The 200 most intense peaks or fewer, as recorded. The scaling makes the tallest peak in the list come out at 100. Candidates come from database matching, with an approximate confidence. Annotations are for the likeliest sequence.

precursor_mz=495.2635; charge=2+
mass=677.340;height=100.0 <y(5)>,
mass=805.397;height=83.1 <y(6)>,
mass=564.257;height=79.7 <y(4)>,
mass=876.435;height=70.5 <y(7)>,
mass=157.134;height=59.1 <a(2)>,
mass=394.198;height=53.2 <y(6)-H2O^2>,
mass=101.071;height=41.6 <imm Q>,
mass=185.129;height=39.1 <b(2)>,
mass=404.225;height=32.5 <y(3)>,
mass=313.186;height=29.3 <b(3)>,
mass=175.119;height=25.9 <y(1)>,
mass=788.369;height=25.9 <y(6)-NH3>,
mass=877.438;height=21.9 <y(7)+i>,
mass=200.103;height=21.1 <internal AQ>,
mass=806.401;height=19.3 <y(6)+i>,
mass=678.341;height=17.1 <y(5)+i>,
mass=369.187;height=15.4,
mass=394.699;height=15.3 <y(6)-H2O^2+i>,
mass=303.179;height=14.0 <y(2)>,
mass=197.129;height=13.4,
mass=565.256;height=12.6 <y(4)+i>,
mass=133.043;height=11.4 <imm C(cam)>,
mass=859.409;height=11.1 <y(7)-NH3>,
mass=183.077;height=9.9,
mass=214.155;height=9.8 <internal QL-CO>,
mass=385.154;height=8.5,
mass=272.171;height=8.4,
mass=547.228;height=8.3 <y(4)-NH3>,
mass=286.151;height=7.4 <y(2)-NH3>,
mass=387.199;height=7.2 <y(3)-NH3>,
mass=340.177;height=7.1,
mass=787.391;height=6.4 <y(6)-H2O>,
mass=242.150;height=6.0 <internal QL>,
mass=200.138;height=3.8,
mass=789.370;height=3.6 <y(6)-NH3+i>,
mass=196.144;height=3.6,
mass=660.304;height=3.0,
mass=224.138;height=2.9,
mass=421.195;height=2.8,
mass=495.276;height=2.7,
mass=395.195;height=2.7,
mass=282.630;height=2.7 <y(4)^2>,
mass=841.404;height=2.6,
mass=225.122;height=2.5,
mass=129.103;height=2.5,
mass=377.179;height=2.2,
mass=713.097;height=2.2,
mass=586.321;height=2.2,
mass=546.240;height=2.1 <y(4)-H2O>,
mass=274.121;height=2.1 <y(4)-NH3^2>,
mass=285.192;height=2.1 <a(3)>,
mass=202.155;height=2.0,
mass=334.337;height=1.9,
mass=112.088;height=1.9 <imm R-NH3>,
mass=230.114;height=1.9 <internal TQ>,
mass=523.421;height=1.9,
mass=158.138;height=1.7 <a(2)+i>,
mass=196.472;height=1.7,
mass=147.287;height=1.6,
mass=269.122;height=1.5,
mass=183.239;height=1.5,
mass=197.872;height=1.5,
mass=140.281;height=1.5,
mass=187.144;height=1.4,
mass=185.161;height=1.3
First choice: IAQLC[+57.0215]TQR
Confidence in the match: 0.99
Alternative assignments: none in contention
Mods: carbamidomethylation on C5
Chemical formula: C40H72N14O13S
Explained intensity: 88%
Bond coverage: 7 of 7
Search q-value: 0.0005
Taxon: Homo sapiens
Residues the ladder does not order: none

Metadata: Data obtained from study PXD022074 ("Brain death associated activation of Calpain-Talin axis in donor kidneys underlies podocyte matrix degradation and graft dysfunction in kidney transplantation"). The sample is from Homo sapiens. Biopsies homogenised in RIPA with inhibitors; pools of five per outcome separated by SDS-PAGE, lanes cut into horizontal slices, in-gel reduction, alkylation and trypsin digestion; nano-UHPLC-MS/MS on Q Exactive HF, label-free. Digestion: trypsin. Spectra were acquired on Q Exactive HF.